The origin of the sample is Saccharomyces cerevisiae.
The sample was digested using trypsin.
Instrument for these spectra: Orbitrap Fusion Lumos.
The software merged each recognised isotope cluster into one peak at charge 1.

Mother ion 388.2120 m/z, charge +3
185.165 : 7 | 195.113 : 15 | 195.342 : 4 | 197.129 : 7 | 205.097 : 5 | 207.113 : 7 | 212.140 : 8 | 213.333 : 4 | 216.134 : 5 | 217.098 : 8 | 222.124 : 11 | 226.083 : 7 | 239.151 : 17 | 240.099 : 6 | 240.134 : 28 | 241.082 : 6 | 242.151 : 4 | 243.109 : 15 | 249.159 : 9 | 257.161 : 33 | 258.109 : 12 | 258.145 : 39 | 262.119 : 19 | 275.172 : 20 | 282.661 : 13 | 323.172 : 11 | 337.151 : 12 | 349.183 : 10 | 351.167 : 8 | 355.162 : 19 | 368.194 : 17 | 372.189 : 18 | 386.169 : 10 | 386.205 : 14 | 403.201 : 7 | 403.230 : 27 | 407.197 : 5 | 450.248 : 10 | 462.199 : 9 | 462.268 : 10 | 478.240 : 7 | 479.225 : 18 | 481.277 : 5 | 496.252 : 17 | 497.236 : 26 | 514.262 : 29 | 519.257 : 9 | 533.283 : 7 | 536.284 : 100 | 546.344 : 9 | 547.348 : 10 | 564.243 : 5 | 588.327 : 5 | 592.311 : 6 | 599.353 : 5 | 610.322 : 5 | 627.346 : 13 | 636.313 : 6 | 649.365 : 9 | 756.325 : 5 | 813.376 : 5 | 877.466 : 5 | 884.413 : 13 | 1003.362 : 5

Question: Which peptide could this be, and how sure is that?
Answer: {"KQEQIFNQK": "very high"}

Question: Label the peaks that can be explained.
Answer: 536.284 (y4), 258.145 (y2-17), 257.161 (b2), 514.262 (b4), 240.134 (b2-17), 497.236 (b4-17), 275.172 (y2), 262.119 (int. FN), 372.189 (y3-17), 368.194 (b3-18), 239.151 (b2-18), 496.252 (b4-18), 243.109 (int. NQ), 195.113 (y3^2+), 386.205 (b3), 627.346 (b5), 258.109 (int. QE), 386.169 (int. QEQ), 649.365 (y5), 519.257 (y4-17), 240.099 (int. QE-18), 599.353 (a5), 610.322 (b5-17), 242.151 (int. QI)

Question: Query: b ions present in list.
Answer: b2, b3, b4 and b5.

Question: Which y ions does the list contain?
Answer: y2, y3, y4 and y5.

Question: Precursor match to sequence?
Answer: Theoretical m/z 388.2120; mass error 0.0 ppm.